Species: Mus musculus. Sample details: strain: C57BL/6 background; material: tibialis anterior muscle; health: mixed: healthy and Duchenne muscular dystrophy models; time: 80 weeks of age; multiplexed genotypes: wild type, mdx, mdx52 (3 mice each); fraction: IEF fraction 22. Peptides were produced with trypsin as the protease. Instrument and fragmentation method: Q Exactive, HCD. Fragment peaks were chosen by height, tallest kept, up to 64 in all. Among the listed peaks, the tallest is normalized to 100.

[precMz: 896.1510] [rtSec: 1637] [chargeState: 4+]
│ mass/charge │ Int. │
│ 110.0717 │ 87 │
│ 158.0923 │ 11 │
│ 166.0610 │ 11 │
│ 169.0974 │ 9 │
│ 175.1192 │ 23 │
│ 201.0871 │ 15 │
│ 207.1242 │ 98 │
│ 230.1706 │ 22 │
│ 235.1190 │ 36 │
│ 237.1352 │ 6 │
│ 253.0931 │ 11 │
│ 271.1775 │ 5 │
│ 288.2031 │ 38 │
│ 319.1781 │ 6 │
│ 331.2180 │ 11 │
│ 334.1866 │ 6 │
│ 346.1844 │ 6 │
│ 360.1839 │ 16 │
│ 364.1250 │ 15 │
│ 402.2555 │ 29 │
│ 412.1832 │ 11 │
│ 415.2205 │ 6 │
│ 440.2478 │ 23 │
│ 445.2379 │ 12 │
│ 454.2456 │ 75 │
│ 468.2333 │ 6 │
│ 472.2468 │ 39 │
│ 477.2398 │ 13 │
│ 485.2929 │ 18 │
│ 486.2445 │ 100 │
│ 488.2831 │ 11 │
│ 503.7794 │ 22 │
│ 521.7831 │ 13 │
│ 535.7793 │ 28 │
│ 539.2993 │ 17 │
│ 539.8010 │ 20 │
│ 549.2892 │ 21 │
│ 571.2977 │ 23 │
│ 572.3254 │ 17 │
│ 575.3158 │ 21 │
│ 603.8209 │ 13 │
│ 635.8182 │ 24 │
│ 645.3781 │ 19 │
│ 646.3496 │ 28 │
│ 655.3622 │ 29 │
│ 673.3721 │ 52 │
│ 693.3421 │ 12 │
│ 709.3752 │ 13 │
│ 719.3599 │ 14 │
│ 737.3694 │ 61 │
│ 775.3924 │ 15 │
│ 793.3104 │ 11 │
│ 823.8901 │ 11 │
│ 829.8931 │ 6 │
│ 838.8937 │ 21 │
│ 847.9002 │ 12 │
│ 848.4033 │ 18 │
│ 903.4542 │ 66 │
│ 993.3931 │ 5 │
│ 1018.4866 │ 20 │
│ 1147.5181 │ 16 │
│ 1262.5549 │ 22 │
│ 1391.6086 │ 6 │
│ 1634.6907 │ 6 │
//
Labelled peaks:
- b7^2, 486.2445
- internal PH-CO, 207.1242
- H immonium, 110.0717
- y9, 903.4542
- b5, 737.3694
- b5-CH4SO, 673.3721
- y2, 288.2031
- internal PH, 235.1190
- b2, 402.2555
- y6, 646.3496
- b8^2, 535.7793
- b10^2, 635.8182
- b9^2, 571.2977
- y1, 175.1192
- intact tag, 230.1706
- y12, 1262.5549
- b3, 549.2892
- y5, 575.3158
- y10, 1018.4866
- b3-CH4SO, 485.2929
- b4-CH4SO, 572.3254
- y11, 1147.5181
- y7, 775.3924
- internal AE, 201.0871
- b5-H2O, 719.3599
- b7-H2O^2, 477.2398
- a5, 709.3752
- internal HD, 253.0931
- b1, 331.2180
- y1-NH3, 158.0923
- y4, 488.2831
- internal PAEN, 412.1832
- internal PA, 169.0974
- internal PHV, 334.1866
- internal HV, 237.1352
- y15, 1634.6907
- y2-NH3, 271.1775
Likeliest peptide: [+229.1629]-TAM[+15.9949]STPHVAEPAENEHDEQDEN[+0.9840]GAEASAELR
Chance of being right: 99%
Other contenders: nothing close
Modifications: a TMT 6/10/11-plex tag on the N-terminus, oxidation on M3 and deamidation on N22 | Chemical formula: C142[13C]4H226N41[15N]O61S | Calculated mass: 3580.5699 Da | Cleavages seen: 19 of 30 | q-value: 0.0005 | Protein: Moesin (Msn, P26041) | Species: Mus musculus